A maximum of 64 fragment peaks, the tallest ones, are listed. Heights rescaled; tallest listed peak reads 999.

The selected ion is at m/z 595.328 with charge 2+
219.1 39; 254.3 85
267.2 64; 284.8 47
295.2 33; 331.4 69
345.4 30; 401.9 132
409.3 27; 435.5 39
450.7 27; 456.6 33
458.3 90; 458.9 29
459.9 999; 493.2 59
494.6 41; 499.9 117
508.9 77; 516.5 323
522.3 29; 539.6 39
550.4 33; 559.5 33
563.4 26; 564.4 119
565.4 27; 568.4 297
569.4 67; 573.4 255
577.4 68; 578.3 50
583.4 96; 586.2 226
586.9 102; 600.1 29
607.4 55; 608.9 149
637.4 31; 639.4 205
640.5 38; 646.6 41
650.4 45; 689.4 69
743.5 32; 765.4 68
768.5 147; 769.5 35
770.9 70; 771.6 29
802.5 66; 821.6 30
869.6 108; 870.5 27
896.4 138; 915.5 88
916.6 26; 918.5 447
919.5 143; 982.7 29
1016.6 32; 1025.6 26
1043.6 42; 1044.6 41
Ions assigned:
b3-H2O 254.3
y3 331.4
y8 2+ 459.9
y9 2+ 516.5
b6 583.4
precursor-H2O 2+ 586.2
y5 607.4
y7 821.6
y8 918.5
y8 M+1 919.5
b10-H2O 1025.6
b10 1043.6
First choice: ASLPTIEM[Oxidation]AIK
How sure: very strong
Competing matches: none
Elemental formula: C52H92N12O17S; Calculated monoisotopic mass: 1188.6424 Da; Intensity explained: 42%; Bonds covered: 6 of 10; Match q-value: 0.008; Observed mass: 1188.641 Da; Order taken from the database: A1-S2, T5-I6, E7-M8, A9-I10

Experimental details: The study's record names Bathymodiolus thermophilus and Bathymodiolus azoricus. Sample conditions: material: gill tissue. Proteolysis: trypsin. Fragments were measured at unit resolution, so match them within 0.5 m/z.